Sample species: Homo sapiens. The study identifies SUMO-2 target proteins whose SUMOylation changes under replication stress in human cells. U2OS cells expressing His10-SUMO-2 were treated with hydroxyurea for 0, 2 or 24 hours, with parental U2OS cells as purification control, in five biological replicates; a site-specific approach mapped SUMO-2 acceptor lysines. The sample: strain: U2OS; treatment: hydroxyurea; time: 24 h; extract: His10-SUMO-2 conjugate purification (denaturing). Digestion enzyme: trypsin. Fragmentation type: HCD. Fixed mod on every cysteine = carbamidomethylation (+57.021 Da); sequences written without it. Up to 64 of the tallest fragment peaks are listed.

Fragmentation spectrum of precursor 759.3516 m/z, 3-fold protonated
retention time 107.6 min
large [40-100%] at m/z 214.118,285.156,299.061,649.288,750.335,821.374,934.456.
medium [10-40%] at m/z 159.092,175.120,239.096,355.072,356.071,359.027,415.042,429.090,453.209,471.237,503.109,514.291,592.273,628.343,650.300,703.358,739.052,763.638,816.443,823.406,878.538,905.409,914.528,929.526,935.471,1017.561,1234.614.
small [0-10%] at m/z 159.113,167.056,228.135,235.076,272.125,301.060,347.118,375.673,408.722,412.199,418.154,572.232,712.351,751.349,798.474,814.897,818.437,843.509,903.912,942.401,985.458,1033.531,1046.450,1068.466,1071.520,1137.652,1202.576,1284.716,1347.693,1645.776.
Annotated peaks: 175.120 (y1); 592.273 (y6); 649.288 (y7); 750.335 (y8); 375.673 (y8++); 821.374 (y9); 934.456 (y10); 1033.531 (y11); 1234.614 (y13); 1645.776 (y16); 823.406 (y16++); 214.118 (b2); 285.156 (b3); 471.237 (b4); 814.897 (y16-NH3++); 347.118 (int WC); 412.199 (int PWQ); 418.154 (int AWC); 572.232 (int CPWQ); 159.092 (immonium W)
Possible sequences: {"[Carbamyl]-AVAWCPWQSNVLATGGGTSDR": "90%"}
Chemical formula: C97H146N30O32S | Calculated monoisotopic mass: 2275.0440 Da | Error: -4.8 ppm | Explained intensity: 46% | Cleavages seen: 12 of 20 | Protein: Cell division cycle protein 20 homolog (CDC20, Q12834) | Position in protein: 360-380 | Order taken from the database: A1-V2, P6-Q8, S9-N10, G16-D20